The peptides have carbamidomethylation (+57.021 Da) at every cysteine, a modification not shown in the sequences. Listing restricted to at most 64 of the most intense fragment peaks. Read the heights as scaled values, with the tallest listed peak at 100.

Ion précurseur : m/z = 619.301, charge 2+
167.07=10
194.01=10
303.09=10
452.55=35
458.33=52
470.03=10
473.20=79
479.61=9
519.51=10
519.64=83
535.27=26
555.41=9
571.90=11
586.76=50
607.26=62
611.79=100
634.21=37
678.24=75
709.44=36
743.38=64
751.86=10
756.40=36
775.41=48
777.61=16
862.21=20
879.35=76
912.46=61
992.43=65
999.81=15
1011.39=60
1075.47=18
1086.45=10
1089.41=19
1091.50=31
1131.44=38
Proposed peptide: Y(+79.97)DGINHVIVK
Confidence: 99%
Alternative assignments: none
Modifications: phosphorylation on Y1
Monoisotopic mass: 1236.5904 Da
Backbone bonds with an ion: 5 of 9
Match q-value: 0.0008
Observed mass: 1236.587 Da
Residues the ladder does not order: Y1-I4, N5-H6
Explained peaks:
167.07=10 (unknown)
194.01=10 (unknown)
303.09=10 (unknown)
452.55=35 (unknown)
458.33=52 (y4+)
470.03=10 (unknown)
473.20=79 (unknown)
479.61=9 (unknown)
519.51=10 (unknown)
519.64=83 (unknown)
535.27=26 (unknown)
555.41=9 (unknown)
571.90=11 (unknown)
586.76=50 (unknown)
607.26=62 (unknown)
611.79=100 (unknown)
634.21=37 (unknown)
678.24=75 (unknown)
709.44=36 (y6+)
743.38=64 (unknown)
751.86=10 (unknown)
756.40=36 (unknown)
775.41=48 (unknown)
777.61=16 (unknown)
862.21=20 (unknown)
879.35=76 (b7+)
912.46=61 (unknown)
992.43=65 (b8+)
999.81=15 (unknown)
1011.39=60 (unknown)
1075.47=18 (unknown)
1086.45=10 (unknown)
1089.41=19 (unknown)
1091.50=31 (b9+)
1131.44=38 (unknown)

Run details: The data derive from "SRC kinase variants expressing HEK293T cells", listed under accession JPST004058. The sample originates from Homo sapiens. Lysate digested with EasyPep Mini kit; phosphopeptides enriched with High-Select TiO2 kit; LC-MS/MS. Conditions of this sample: strain: HEK293T; material: cell lysate; extract: TiO2 phosphopeptide enrichment. Digestion was done with trypsin.